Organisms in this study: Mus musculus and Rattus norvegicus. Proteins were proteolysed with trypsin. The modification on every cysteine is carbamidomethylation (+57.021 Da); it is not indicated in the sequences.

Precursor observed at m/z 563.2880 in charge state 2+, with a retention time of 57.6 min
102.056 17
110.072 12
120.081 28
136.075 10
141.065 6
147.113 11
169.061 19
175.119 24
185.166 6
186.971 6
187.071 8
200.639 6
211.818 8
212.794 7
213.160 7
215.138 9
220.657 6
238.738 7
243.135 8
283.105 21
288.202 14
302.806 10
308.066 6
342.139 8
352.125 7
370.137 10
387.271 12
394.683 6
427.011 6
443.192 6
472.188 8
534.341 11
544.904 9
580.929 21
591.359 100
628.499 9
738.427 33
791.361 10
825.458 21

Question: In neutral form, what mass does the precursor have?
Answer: The calculation (m/z − 1.00728) × 2 returns 1124.561 Da.

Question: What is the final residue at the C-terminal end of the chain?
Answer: Arginine, written R.

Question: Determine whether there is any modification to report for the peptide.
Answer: No, none to report.

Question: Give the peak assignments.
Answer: y1 at 175.119 | y2 at 288.202 | y3 at 387.271 | y4 at 534.341 | y5 at 591.359 | y6 at 738.427 | y7 at 825.458 | b2 at 187.071 | b2-H2O at 169.061 | b3-H2O at 283.105 | b4-H2O at 370.137 | a1 at 102.056 | internal VL-CO at 185.166 | internal VL at 213.160 | imm. F at 120.081

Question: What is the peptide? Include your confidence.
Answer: EGNSFGFVLR
Confidence: 0.99

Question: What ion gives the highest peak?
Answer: m/z 591.359, ion y5, the last 5 residues (GFVLR), charge 1+.

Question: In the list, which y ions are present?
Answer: y1, y2, y3, y4, y5, y6 and y7.